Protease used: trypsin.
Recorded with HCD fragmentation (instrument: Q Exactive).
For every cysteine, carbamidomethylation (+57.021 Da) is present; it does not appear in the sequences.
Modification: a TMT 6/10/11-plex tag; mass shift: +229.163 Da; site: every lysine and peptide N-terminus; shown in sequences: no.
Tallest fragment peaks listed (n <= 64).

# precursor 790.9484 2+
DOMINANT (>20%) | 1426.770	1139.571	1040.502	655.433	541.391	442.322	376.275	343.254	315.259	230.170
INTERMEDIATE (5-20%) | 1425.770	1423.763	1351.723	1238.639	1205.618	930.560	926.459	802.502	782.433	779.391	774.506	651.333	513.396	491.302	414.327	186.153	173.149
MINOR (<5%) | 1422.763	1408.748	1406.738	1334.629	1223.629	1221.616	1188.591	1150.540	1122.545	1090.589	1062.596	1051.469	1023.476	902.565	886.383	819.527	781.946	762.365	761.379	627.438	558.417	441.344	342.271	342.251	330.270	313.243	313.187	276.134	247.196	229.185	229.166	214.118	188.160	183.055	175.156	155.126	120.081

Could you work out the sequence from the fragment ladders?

Neutral mass 1579.882 Da (precursor m/z 790.9484, 2+).

y series, read from the C-terminus, starting from water plus a proton (19.018):
y1 376.275: +357.257 = K(+229.16)
y2 491.302: +115.027 = D
y3 651.333: +160.031 = C(+57.02)
y4 779.391: +128.058 = Q
y5 926.459: +147.068 = F
y6 1040.502: +114.043 = N
y7 1139.571: +99.069 = V
y8 1238.639: +99.068 = V
Delta mass, final y ion to intact peptide (MH+): 342.25 = L/I with the terminal +229.16

b ladder from the N-terminus, baseline proton = 1.007:
b1 343.254: +342.247 = L/I with the terminal +229.16
b2 442.322: +99.068 = V
b3 541.391: +99.069 = V
b4 655.433: +114.042 = N
b5 802.502: +147.069 = F
b6 930.560: +128.058 = Q
b7 1090.589: +160.029 = C(+57.02)
b8 1205.618: +115.029 = D
From the last b ion to the whole peptide (MH+ - H2O): 357.26 = K(+229.16)

Match: LVVNFQCDK, calculated mass 1579.880 Da. The ladders do not distinguish L from I.

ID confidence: near certain
Assigned peaks: y(1) at 376.275, y(2) at 491.302, y(3) at 651.333, y(4) at 779.391, y(5) at 926.459, y(6) at 1040.502, y(7) at 1139.571, y(8) at 1238.639, b(1) at 343.254, b(2) at 442.322, b(3) at 541.391, b(4) at 655.433, b(5) at 802.502, b(6) at 930.560, b(7) at 1090.589, b(8) at 1205.618, y(4)-H2O at 761.379, y(4)-NH3 at 762.365, y(6)-NH3 at 1023.476, y(7)-NH3 at 1122.545, y(8)-NH3 at 1221.616, b(8)-NH3 at 1188.591, a(1) at 315.259, a(2) at 414.327, a(3) at 513.396, a(4) at 627.438, a(5) at 774.506, a(6) at 902.565, a(7) at 1062.596, prec-H2O++ at 781.946, prec-NH3++ at 782.433, internal-VN at 214.118, internal-FQ at 276.134, internal-VVN at 313.187, immonium F at 120.081, cleaved tag at 230.170